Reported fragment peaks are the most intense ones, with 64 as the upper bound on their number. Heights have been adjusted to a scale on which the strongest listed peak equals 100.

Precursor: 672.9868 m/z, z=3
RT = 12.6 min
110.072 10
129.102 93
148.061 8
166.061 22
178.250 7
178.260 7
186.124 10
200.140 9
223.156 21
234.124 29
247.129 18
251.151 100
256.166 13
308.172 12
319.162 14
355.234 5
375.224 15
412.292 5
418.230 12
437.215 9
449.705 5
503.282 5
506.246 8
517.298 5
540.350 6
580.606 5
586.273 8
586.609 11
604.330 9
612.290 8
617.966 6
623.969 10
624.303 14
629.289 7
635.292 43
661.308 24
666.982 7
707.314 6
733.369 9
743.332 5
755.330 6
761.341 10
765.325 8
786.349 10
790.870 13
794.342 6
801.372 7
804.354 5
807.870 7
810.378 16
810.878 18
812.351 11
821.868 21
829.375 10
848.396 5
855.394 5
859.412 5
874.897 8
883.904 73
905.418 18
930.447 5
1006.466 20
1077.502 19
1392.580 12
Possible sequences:
  LHGEGSSSGKATGDETGAKVE (prob. 0.99)
Molecular formula: C81H133N25O35 | Share of listed intensity explained: 55% | Cleavages seen: 17 of 20 | Protein match: Small ribosomal subunit protein eS1 (RPS3A, P61247) | Location: 231-251 | Protein's organism: Homo sapiens | Measured neutral mass: 2015.939 Da
What each peak is: 110.07 = Imm-H; 148.06 = y1; 186.12 = GK internal; 200.14 = KA internal; 223.16 = a2; 247.13 = y2; 251.15 = b2; 308.17 = b3; 375.22 = y3; 437.22 = b4; 503.28 = y5; 506.25 = b11 2+; 604.33 = y6; 635.29 = y20 3+; 666.98 = parent-H2O 3+; 707.31 = b15 2+; 733.37 = y7; 755.33 = b8; 786.35 = b17 2+; 790.87 = y17 2+; 794.34 = b9-H2O; 812.35 = b9; 821.87 = b18 2+; 848.40 = y8; 855.39 = y18 2+; 874.90 = y19-H2O 2+; 883.90 = y19 2+; 905.42 = y9; 1006.47 = y10; 1077.50 = y11

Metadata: Sample source (organism): Homo sapiens. Experimental condition: material: cell lysate affinity pull-down; extract: anti-HA pull-down. Enzymatic digestion was performed using Glu-C. Run on Orbitrap Fusion Lumos, fragmented with HCD.